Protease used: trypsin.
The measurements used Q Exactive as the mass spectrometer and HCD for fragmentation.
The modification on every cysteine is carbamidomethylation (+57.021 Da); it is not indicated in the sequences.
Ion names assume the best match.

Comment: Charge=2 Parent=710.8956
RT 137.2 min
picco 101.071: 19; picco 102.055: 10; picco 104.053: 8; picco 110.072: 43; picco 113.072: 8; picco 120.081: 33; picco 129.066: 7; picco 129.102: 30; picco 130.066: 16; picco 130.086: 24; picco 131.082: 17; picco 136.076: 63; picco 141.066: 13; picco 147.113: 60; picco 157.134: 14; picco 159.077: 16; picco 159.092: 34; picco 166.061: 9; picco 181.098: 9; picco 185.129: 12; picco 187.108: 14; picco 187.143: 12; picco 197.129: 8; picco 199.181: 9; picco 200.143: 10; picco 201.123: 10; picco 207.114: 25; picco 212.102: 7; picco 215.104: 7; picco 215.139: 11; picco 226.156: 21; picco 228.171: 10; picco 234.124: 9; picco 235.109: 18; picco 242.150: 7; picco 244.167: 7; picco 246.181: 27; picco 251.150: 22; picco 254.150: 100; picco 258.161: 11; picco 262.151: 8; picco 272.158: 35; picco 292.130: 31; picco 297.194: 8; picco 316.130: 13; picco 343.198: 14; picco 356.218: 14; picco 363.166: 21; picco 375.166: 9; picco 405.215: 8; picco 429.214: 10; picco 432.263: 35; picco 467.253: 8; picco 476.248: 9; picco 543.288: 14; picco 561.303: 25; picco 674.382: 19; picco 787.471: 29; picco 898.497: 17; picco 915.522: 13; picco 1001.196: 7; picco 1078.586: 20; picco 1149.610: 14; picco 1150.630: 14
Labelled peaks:
  254.15 b3-H2O
  136.08 Imm-Y
  147.11 y1
  272.16 b3
  432.26 y3
  159.09 Imm-W
  292.13 internal YQ
  129.10 y1-H2O
  787.47 y6
  246.18 y2
  561.30 y4
  207.11 internal AY-CO
  130.09 y1-NH3
  363.17 internal AYQ
  1078.59 y8
  101.07 Imm-Q
  674.38 y5
  235.11 internal AY
  898.50 y7-NH3
  131.08 a2
  159.08 b2
  356.22 internal LIE
  157.13 internal IA-CO
  343.20 b4
  1149.61 y9
  543.29 y4-H2O
  316.13 internal EW
  141.07 b2-H2O
  915.52 y7
  185.13 internal IA
  187.14 internal TI-CO
  215.14 internal TI
  429.21 internal IEW
  228.17 y2-H2O
  102.06 Imm-E
  476.25 internal IAYQ
  405.22 internal YQL
  197.13 internal TI-H2O
  242.15 internal QL
  244.17 a3
Peptide: GTIAYQLIEWVK
P(correct): 0.99
PTMs: none; Molecular formula: C68H105N15O18; Precursor error: +0.3 ppm; Share of listed intensity explained: 74%; Bond coverage: 10 of 11; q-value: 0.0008